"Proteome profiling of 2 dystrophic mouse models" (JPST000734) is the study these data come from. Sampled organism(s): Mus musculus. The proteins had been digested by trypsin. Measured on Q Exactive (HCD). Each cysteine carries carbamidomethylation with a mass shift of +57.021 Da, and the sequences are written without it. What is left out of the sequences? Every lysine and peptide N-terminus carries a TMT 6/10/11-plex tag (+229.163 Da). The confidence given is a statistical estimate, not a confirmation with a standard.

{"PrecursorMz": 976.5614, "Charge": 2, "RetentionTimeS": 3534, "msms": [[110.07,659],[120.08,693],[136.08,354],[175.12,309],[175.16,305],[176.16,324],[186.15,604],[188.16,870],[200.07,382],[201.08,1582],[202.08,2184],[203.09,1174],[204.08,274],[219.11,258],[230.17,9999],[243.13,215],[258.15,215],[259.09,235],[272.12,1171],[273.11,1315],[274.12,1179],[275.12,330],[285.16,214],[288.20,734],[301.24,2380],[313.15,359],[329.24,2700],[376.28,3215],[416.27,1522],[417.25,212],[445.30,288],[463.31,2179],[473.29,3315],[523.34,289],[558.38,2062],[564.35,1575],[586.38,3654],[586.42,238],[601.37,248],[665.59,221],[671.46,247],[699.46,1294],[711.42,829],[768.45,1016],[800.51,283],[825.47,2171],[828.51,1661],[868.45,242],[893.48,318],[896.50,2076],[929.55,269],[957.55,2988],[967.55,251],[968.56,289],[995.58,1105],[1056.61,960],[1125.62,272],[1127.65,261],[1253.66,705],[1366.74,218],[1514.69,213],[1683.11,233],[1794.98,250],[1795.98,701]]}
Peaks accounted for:
m/z 376.28: y1 +K
m/z 463.31: y2 +S
m/z 564.35: y3 +T
m/z 711.42: y4 +F
m/z 768.45: y5 +G
m/z 825.47: y6 +G
m/z 896.50: y7 +A
m/z 995.58: y8 +V
m/z 1253.66: y10 +EE
m/z 1366.74: y11 +L
m/z 329.24: b1 +V
m/z 416.27: b2 +S
m/z 473.29: b3 +G
m/z 586.38: b4 +L
m/z 699.46: b5 +L
m/z 828.51: b6 +E
m/z 957.55: b7 +E
m/z 1056.61: b8 +V
m/z 1127.65: b9 +A
m/z 301.24: a1
m/z 445.30: a3
m/z 558.38: a4
m/z 671.46: a5
m/z 800.51: a6
m/z 929.55: a7
m/z 967.55: precursor-H2O 2+
m/z 243.13: internal-LE
m/z 258.15: internal-SGL
m/z 259.09: internal-EE
m/z 285.16: internal-VAGG
m/z 120.08: F immonium
m/z 230.17: tag ion
Top candidate: VSGLLEEVAGGFTSK (prob. 99%)
Molecular formula: C82[13C]8H148N18[15N]2O27
Precursor mass error: +2.6 ppm
Cleavages seen: 14 of 14
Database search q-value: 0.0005
Taxon: Mus musculus